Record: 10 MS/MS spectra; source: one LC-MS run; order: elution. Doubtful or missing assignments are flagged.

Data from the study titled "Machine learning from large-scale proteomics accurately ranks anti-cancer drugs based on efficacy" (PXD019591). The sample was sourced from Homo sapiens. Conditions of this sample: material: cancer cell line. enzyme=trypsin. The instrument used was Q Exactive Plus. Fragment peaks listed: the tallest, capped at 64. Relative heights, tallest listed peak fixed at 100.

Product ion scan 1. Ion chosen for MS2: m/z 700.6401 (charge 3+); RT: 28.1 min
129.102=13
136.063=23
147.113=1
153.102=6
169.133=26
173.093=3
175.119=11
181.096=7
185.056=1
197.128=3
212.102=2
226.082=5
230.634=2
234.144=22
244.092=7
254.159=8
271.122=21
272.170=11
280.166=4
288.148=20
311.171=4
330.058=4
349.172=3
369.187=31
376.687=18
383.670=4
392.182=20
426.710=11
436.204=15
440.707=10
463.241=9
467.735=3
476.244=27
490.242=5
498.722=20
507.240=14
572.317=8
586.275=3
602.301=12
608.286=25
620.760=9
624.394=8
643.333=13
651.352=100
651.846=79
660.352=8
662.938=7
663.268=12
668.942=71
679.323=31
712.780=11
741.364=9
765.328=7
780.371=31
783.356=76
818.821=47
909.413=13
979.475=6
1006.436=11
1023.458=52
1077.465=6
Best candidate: MRPNSNT(+79.97)PVNETATASDSK
Conf.: almost certain
Mods: phosphorylation on T7
Monoisotopic mass: 2098.8991 Da
Source protein: Zinc finger protein 609 (ZNF609, O15014)
Position in protein: 375-393
Peaks accounted for: 129.102 = y1-H2O | 136.063 = b2-NH3^2 | 147.113 = y1 | 234.144 = y2 | 271.122 = b2-NH3 | 288.148 = b2 | 311.171 = internal PVN | 349.172 = y3 | 392.182 = b7-H3PO4^2 | 436.204 = y4 | 440.707 = b8-H3PO4^2 | 490.242 = b9-H3PO4^2 | 507.240 = y5 | 586.275 = b5 | 608.286 = y6 | 679.323 = y7 | 780.371 = y8 | 783.356 = b7-H3PO4 | 909.413 = y9 | 979.475 = b9-H3PO4 | 1006.436 = y10-NH3 | 1023.458 = y10

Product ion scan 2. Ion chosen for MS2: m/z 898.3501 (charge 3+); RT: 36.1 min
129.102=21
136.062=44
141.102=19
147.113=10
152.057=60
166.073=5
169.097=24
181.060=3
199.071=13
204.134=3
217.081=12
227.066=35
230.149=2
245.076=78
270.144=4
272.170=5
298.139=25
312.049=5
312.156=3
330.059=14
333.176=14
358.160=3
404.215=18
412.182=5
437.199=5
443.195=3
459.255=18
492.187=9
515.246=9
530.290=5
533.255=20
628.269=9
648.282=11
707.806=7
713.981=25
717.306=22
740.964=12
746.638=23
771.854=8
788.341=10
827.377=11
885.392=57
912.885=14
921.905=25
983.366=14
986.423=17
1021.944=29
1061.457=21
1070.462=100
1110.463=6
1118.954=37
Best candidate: EDLPAENGETKTEES(+79.97)PAS(+79.97)DEAGEK
Conf.: more likely than not
Also possible: EDLPAENGETKT(+79.97)EESPAS(+79.97)DEAGEK (less likely); EDLPAENGET(+79.97)KTEESPAS(+79.97)DEAGEK (less likely)
These differ only in where the modification sits.
Source protein: Non-histone chromosomal protein HMG-14 (HMGN1, P05114)
Position in protein: 72-95
Peaks accounted for under the best match: 129.102 = y1-H2O | 147.113 = y1 | 217.081 = a2 | 227.066 = b2-H2O | 245.076 = b2 | 298.139 = internal PAE | 333.176 = y3 | 358.160 = b3 | 404.215 = y4 | 412.182 = internal PAEN | 437.199 = b4-H2O | 443.195 = y9-H3PO4^2 | 492.187 = y9^2 | 515.246 = y5-H2O | 533.255 = y5 | 648.282 = y6 | 717.306 = y7-H3PO4 | 788.341 = y8-H3PO4 | 885.392 = y9-H3PO4 | 983.366 = y9

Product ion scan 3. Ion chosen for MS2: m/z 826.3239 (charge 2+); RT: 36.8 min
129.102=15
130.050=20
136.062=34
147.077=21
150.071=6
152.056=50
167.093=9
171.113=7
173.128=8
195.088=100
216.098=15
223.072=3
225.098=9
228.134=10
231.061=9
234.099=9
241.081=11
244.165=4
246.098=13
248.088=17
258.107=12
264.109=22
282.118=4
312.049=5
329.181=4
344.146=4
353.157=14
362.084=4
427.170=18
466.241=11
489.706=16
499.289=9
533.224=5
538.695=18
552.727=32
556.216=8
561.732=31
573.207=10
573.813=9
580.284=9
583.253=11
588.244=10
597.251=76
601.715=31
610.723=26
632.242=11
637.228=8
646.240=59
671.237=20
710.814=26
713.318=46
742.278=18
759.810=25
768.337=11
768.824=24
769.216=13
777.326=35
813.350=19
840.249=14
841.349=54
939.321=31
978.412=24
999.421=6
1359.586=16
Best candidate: HGS(+79.97)YEDAVHSGALND
Conf.: almost certain
Mods: phosphorylation on S3
Monoisotopic mass: 1650.6311 Da
Source protein: T-complex protein 1 subunit alpha (TCP1, P17987)
Position in protein: 542-556
Peaks accounted for: 167.093 = a2 | 171.113 = internal AV | 195.088 = b2 | 216.098 = internal SGA | 225.098 = internal HS | 228.134 = internal LN | 231.061 = y2-NH3 | 248.088 = y2 | 264.109 = b3-H3PO4 | 282.118 = internal HSG | 329.181 = internal SGAL | 344.146 = y3-NH3 | 353.157 = internal HSGA | 362.084 = b3 | 427.170 = b4-H3PO4 | 489.706 = b9-H3PO4^2 | 533.224 = b10-H3PO4^2 | 538.695 = b9^2 | 556.216 = b5-H3PO4 | 561.732 = b11-H3PO4^2 | 573.207 = b10-H2O^2 | 597.251 = b12-H3PO4^2 | 601.715 = b11-H2O^2 | 610.723 = b11^2 | 637.228 = b12-H2O^2 | 646.240 = b12^2 | 671.237 = b6-H3PO4 | 710.814 = b14-H3PO4^2 | 713.318 = y7 | 742.278 = b7-H3PO4 | 759.810 = b14^2 | 769.216 = b6 | 777.326 = parent-H3PO4^2 | 840.249 = b7 | 841.349 = b8-H3PO4 | 939.321 = b8 | 978.412 = b9-H3PO4 | 1359.586 = y13-H3PO4

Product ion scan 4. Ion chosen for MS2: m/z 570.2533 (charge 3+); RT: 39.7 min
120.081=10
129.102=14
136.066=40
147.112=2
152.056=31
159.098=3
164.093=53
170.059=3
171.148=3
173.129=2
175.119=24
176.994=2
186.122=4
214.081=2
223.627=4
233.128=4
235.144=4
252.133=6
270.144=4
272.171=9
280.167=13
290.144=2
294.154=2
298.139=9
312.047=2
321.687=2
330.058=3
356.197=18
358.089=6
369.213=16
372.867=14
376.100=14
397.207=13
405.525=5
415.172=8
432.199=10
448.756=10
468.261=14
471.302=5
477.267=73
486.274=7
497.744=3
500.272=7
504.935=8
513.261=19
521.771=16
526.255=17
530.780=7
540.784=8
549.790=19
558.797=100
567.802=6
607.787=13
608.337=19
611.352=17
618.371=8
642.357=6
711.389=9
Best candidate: (-17.03)-QSVVYGGKS(+79.97)T(+79.97)IRDR
Conf.: more likely than not
Also possible: (-17.03)-QSVVY(+79.97)GGKST(+79.97)IRDR (less likely)
These differ only in where the modification sits.
Source protein: U4/U6 small nuclear ribonucleoprotein Prp31 (PRPF31, Q8WWY3)
Position in protein: 431-444
Peaks accounted for under the best match: 175.119 = y1 | 223.627 = y3^2 | 270.144 = a3 | 280.167 = y4^2 | 290.144 = y2 | 298.139 = b3 | 321.687 = y5-H3PO4^2 | 369.213 = a4 | 397.207 = b4 | 497.744 = y8-H3PO4^2 | 526.255 = y9-H3PO4^2 | 607.787 = y10-H3PO4^2

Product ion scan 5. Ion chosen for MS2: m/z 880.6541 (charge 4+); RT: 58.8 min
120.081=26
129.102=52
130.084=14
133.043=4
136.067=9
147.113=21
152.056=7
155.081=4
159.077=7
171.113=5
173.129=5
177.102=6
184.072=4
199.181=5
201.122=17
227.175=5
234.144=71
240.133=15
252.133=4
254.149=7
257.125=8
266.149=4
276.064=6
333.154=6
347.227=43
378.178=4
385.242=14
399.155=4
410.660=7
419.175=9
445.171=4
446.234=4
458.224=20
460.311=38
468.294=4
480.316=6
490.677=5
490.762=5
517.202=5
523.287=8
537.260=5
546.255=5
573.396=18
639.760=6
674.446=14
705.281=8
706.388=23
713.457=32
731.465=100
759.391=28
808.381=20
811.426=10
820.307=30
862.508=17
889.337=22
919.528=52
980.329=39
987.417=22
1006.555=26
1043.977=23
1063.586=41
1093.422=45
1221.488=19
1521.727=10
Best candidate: KEAESC(+57.02)DC(+57.02)LQGFQLTHS(+79.97)LGGGTGSGMGTLLISK
Conf.: about even
Also possible: KEAESC(+57.02)DC(+57.02)LQGFQLT(+79.97)HSLGGGTGSGMGTLLISK (less likely); KEAESC(+57.02)DC(+57.02)LQGFQLTHS(+79.97)LGGGTGSGMGTLLLSK (less likely)
Peaks accounted for under the best match: 120.081 = imm. F | 129.102 = y1-H2O | 130.084 = y1-NH3 | 133.043 = imm. C(cam) | 147.113 = y1 | 159.077 = internal GT | 171.113 = internal LG | 173.129 = internal IS-CO | 199.181 = internal LL-CO | 201.122 = internal IS | 227.175 = internal LL | 234.144 = y2 | 240.133 = b2-H2O | 276.064 = internal C(+57.02)D | 333.154 = internal QGF | 347.227 = y3 | 385.242 = internal GTLL | 410.660 = b7^2 | 458.224 = b4 | 460.311 = y4 | 490.677 = b8^2 | 517.202 = internal DC(+57.02)LQ | 523.287 = y11-H2O^2 | 573.396 = y5 | 639.760 = b11^2 | 674.446 = y6 | 705.281 = b6 | 713.457 = y7-H2O | 731.465 = y7 | 759.391 = y17-H3PO4^2 | 808.381 = y17^2 | 820.307 = b7 | 862.508 = y8 | 919.528 = y9 | 980.329 = b8 | 987.417 = b17-H3PO4^2 | 1006.555 = y10 | 1043.977 = b18-H3PO4^2 | 1063.586 = y11 | 1093.422 = b9 | 1221.488 = b10

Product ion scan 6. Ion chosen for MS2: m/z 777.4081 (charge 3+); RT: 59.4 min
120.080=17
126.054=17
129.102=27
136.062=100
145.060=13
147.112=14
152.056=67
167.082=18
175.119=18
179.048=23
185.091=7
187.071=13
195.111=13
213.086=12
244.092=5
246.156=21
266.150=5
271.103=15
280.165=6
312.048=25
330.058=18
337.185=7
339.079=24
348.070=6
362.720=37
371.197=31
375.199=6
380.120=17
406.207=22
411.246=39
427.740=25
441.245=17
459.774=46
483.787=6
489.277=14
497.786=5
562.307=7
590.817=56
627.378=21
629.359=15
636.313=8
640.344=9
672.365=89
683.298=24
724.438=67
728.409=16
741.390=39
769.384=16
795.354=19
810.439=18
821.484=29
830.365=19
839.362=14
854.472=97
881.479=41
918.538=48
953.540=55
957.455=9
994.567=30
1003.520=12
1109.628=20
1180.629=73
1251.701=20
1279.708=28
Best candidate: LLSRPQDALEGVVLS(+79.97)PSLEAR
Conf.: almost certain
Mods: phosphorylation on S15
Monoisotopic mass: 2329.2043 Da
Source protein: ATPase family AAA domain-containing protein 3A (ATAD3A, Q9NVI7)
Position in protein: 307-327
Peaks accounted for: 167.082 = internal PS-H2O | 175.119 = y1 | 185.091 = internal PS | 187.071 = internal DA | 244.092 = internal QD | 246.156 = y2 | 371.197 = y7-H3PO4^2 | 375.199 = y3 | 427.740 = y8-H3PO4^2 | 441.245 = b8^2 | 489.277 = b9-NH3^2 | 497.786 = b9^2 | 562.307 = b10^2 | 590.817 = b11^2 | 640.344 = b12^2 | 672.365 = y6 | 741.390 = y7-H3PO4 | 810.439 = b7 | 839.362 = y7 | 854.472 = y8-H3PO4 | 881.479 = b8 | 953.540 = y9-H3PO4 | 994.567 = b9 | 1003.520 = y19-H3PO4^2 | 1109.628 = y11-H3PO4 | 1180.629 = b11 | 1251.701 = a12 | 1279.708 = b12

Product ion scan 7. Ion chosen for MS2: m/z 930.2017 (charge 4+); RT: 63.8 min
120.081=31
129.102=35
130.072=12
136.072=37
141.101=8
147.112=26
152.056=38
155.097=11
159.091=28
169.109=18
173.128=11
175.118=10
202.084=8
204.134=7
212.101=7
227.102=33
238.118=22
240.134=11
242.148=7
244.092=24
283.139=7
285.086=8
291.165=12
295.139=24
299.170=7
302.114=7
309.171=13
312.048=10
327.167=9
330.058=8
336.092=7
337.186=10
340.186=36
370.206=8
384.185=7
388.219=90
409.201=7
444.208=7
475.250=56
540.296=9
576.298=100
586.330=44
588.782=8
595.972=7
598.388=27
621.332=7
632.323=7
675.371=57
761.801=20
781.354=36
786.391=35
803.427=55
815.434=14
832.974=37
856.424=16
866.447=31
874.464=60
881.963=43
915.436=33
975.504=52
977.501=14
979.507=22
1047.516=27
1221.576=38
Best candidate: APS(+79.97)VANVGSHC(+57.02)DLSLKIPEISIQDMTAQVTSPSGK
Conf.: more likely than not
Also possible: APSVANVGS(+79.97)HC(+57.02)DLSLKIPEISIQDMTAQVTSPSGK (less likely); APSVANVGSHC(+57.02)DLS(+79.97)LKIPEISIQDMTAQVTSPSGK (less likely)
These differ only in where the modification sits.
Source protein: Filamin-A (FLNA, P21333)
Position in protein: 2150-2184
Peaks accounted for under the best match: 129.102 = y1-H2O | 141.101 = a2 | 147.112 = y1 | 204.134 = y2 | 227.102 = internal PE | 238.118 = b3-H3PO4 | 242.148 = internal IQ | 244.092 = internal QD | 291.165 = y3 | 299.170 = internal AQV | 336.092 = b3 | 337.186 = b4-H3PO4 | 340.186 = internal IPE | 370.206 = y4-H2O | 388.219 = y4 | 444.208 = internal SIQD | 475.250 = y5 | 576.298 = y6 | 621.332 = b7-H3PO4 | 675.371 = y7 | 786.391 = y8-NH3 | 803.427 = y8 | 866.447 = b17-H3PO4^2 | 874.464 = y9 | 915.436 = b17^2 | 975.504 = y10 | 979.507 = b19-H3PO4^2 | 1221.576 = y12

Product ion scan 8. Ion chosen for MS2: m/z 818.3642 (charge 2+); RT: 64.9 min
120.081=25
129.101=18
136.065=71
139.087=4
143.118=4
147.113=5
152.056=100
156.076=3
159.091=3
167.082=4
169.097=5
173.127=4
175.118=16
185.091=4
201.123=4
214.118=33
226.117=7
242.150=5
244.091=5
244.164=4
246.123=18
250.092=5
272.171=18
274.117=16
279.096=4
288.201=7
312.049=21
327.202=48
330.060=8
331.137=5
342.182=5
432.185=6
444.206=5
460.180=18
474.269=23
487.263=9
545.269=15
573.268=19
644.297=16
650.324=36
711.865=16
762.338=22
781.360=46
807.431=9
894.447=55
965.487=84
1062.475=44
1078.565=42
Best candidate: GS(+79.97)FGELALMYNTPR
Conf.: almost certain
Mods: phosphorylation on S2
Monoisotopic mass: 1634.7164 Da
Peaks accounted for: 120.081 = imm. F | 175.118 = y1 | 272.171 = y2 | 274.117 = b3-H3PO4 | 331.137 = b4-H3PO4 | 460.180 = b5-H3PO4 | 487.263 = y4 | 573.268 = b6-H3PO4 | 644.297 = b7-H3PO4 | 650.324 = y5 | 781.360 = y6 | 894.447 = y7 | 965.487 = y8 | 1078.565 = y9

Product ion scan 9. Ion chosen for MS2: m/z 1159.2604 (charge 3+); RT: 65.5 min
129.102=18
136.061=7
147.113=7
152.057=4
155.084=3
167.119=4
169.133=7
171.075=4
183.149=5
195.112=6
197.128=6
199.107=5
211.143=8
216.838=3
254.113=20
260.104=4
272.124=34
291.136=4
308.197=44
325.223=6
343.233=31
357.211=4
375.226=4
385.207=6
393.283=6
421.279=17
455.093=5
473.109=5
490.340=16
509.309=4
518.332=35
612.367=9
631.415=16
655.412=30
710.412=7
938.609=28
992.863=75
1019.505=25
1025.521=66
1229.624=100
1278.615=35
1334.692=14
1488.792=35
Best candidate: TSTLPPLPLPPLLPGDDDMDS(+79.97)PKETLPSKPVK
Conf.: about even
Peaks accounted for: 129.102 = y1-H2O | 147.113 = y1 | 171.075 = b2-H2O | 272.124 = b3-H2O | 308.197 = internal LPP | 325.223 = y3-H2O | 343.233 = y3 | 385.207 = b4-H2O | 421.279 = internal LPPL | 509.309 = internal PSKPV | 518.332 = internal PPLPL | 612.367 = y11^2 | 631.415 = internal PLPPLL | 655.412 = y6 | 710.412 = b7 | 1229.624 = y23-H3PO4^2 | 1278.615 = y23^2 | 1334.692 = y25-H3PO4^2

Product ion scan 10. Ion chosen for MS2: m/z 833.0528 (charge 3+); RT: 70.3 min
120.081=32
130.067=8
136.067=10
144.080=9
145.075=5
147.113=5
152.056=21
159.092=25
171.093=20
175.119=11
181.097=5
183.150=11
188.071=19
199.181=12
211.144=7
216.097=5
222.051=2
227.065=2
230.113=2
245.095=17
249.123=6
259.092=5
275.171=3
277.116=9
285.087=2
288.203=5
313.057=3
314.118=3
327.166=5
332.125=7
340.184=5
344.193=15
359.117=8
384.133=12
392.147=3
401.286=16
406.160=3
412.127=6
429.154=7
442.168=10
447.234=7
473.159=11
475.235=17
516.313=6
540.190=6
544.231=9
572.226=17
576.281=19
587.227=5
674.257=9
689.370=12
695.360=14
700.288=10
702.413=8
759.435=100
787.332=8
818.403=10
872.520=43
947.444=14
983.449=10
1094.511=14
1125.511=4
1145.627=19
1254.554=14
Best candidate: WDNNYGDGVSPM(+15.99)SWIGSVDILR
Conf.: highly likely
Mods: oxidation on M12
Monoisotopic mass: 2496.1380 Da
Source protein: Protein-glutamine gamma-glutamyltransferase 2 (TGM2, P21980)
Position in protein: 241-262
Peaks accounted for: 159.092 = imm. W | 175.119 = y1 | 288.203 = y2 | 314.118 = internal SPM(+15.99)-H2O | 332.125 = internal SPM(+15.99) | 401.286 = y3 | 516.313 = y4 | 695.360 = y12^2 | 702.413 = y6 | 759.435 = y7 | 872.520 = y8 | 1145.627 = y10